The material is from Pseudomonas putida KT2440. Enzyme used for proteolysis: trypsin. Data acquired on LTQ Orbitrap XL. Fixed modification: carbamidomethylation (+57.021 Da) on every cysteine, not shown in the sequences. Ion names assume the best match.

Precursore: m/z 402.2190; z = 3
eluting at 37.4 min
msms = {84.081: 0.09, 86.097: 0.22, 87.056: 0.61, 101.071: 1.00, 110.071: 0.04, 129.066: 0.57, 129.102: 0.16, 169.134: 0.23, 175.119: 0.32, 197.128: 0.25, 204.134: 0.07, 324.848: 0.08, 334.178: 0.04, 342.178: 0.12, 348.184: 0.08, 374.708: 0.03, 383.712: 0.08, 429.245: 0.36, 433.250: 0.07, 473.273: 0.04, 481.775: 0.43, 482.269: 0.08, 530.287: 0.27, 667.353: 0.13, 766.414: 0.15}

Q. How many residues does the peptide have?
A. Its length is 12 residues.

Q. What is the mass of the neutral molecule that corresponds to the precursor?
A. It is 1203.635 Da, since (m/z − 1.00728) × 3 gives that value.

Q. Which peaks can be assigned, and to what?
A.
ion	m/z
imm. K-NH3	84.08
imm. N	87.06
a2	101.07
imm. H	110.07
b2	129.07
y1-H2O	129.10
int(PV-CO)	169.13
int(PV)	197.13
y2	204.13
y6++	334.18
y7-H2O++	374.71
y7++	383.71
y4	429.25
y8++	433.25
y9++	481.78
y5	530.29
y6	667.35
y7	766.41

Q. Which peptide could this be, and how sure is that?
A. GANPVVHTPQGK [0.99]

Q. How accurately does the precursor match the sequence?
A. Computed m/z 402.2193, giving -0.7 ppm error.

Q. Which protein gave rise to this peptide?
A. Gamma-glutamylputrescine oxidase (puuB, Q88K44), residues 215 to 226.